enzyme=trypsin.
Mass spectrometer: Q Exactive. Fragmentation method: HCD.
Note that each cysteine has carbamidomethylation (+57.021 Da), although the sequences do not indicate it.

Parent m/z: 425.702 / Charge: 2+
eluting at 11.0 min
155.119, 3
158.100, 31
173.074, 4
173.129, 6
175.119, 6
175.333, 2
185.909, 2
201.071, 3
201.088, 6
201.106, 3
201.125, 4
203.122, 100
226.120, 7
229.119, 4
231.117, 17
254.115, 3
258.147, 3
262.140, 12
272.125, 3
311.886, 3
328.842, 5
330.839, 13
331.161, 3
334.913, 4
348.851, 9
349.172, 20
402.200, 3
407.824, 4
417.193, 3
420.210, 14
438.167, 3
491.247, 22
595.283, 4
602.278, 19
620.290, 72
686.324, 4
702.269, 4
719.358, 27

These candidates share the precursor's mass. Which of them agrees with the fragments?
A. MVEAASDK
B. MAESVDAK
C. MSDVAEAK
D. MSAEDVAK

A: MVEAASDK. Number of matched b and y ions: 7 for A, 1 for B, 1 for C and 1 for D.

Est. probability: 0.99
Labelled peaks: [(203.122, "a2"), (620.290, "y6"), (719.358, "y7"), (491.247, "y5"), (349.172, "y3"), (602.278, "y6-H2O"), (231.117, "b2"), (420.210, "y4"), (262.140, "y2"), (201.088, "internal EA"), (201.125, "internal VE-CO"), (229.119, "internal VE"), (331.161, "y3-H2O"), (272.125, "internal EAA"), (254.115, "internal EAA-H2O"), (417.193, "parent-NH3++"), (402.200, "y4-H2O")]